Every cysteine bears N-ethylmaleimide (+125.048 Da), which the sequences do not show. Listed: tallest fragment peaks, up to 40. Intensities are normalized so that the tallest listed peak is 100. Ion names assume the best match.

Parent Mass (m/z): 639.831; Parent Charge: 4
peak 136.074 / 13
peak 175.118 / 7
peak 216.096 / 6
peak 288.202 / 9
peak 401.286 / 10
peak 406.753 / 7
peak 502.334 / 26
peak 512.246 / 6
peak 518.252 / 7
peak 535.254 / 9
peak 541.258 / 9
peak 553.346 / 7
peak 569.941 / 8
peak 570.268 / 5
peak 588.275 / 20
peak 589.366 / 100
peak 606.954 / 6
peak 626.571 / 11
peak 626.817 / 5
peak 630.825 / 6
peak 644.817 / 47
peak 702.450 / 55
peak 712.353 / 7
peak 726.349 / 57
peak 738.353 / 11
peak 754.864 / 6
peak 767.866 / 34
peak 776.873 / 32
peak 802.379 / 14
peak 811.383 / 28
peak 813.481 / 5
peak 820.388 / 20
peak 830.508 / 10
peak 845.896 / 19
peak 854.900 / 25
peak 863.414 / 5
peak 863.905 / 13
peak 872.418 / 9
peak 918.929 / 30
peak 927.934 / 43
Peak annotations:
Imm-Y: 136.074
y1: 175.118
SQ internal: 216.096
y2: 288.202
y3: 401.286
y7-H2O^2: 406.753
y4: 502.334
b13^3: 518.252
b10^2: 588.275
y5: 589.366
b11^2: 644.817
y6: 702.450
b12^2: 726.349
b6: 738.353
b13-H2O^2: 767.866
b13^2: 776.873
b14-H2O^2: 811.383
y7-NH3: 813.481
b14^2: 820.388
y7: 830.508
b15-H2O^2: 854.900
b15^2: 863.905
b16-H2O^2: 918.929
b16^2: 927.934
Match: SVEHERPPQDLYTSSQLSTLLR
Posterior probability: 99%
Calculated mass: 2555.2980 Da
Explained intensity: 82%
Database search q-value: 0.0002
Neutral mass: 2555.295 Da

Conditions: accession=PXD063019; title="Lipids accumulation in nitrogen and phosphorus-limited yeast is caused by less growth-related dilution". The study covers Yarrowia lipolytica and Rhodotorula toruloides. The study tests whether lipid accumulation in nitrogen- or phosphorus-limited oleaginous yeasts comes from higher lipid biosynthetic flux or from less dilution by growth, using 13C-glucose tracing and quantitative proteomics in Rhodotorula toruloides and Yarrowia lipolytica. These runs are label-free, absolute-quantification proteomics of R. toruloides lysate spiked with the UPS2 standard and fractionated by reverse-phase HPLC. Sample conditions: strain: IFO0880; material: cells; method: label-free data-dependent acquisition, Orbitrap Fusion Lumos. The protease here was trypsin. Fragmented by HCD.